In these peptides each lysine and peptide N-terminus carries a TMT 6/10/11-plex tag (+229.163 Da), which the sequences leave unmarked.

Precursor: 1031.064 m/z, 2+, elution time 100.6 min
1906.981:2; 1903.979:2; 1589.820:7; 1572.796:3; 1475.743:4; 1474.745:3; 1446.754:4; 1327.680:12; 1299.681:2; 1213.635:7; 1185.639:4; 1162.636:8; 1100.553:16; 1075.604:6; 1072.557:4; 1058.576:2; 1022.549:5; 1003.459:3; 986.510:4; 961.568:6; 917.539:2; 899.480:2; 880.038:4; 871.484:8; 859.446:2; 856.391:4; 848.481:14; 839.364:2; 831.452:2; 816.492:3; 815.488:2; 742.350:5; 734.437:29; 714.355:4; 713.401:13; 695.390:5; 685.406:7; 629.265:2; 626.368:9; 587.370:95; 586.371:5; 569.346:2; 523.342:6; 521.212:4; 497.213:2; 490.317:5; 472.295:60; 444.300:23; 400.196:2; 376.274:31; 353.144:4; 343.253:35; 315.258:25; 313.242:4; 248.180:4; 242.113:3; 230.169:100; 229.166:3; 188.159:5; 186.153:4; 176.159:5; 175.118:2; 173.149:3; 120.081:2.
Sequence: LEPGSWSNLNFPNK, 99%
Mods: only the fixed ones
Elemental formula: C89[13C]8H147N21[15N]2O26
Share of listed intensity explained: 87%
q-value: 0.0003
Protein: Cysteine and histidine-rich domain-containing protein morgana (mora, Q9VCC0)
Species: Drosophila melanogaster
Order not shown by the fragments: none
Annotated peaks: 120.08 -> immonium F, 230.17 -> whole tag, 242.11 -> PGS internal, 315.26 -> a1, 343.25 -> b1, 376.27 -> y1, 444.30 -> a2, 472.30 -> b2, 490.32 -> y2, 569.35 -> b3, 587.37 -> y3, 626.37 -> b4, 629.27 -> PGSWSN internal, 685.41 -> a5, 695.39 -> b5-18, 713.40 -> b5, 734.44 -> y4, 831.45 -> y5-17, 848.48 -> y5, 871.48 -> a6, 899.48 -> b6, 961.57 -> y6, 986.51 -> b7, 1022.55 -> precursor-17^2, 1058.58 -> y7-17, 1072.56 -> a8, 1075.60 -> y7, 1100.55 -> b8, 1162.64 -> y8, 1185.64 -> a9, 1213.64 -> b9, 1299.68 -> a10, 1327.68 -> b10, 1446.75 -> a11, 1474.75 -> b11, 1475.74 -> y11-17, 1572.80 -> y12-17, 1589.82 -> y12

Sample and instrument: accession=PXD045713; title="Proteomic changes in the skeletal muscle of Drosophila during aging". The material is from Drosophila melanogaster. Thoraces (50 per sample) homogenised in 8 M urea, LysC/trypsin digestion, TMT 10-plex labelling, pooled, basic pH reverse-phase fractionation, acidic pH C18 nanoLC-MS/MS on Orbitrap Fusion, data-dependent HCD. The sample: run type: fraction series; strain: w1118; material: thorax (skeletal muscle), male; mixed conditions: age 1 week and 8 weeks; fraction: 4. Enzyme used for proteolysis: trypsin. MS/MS on Orbitrap Fusion, fragmentation by HCD.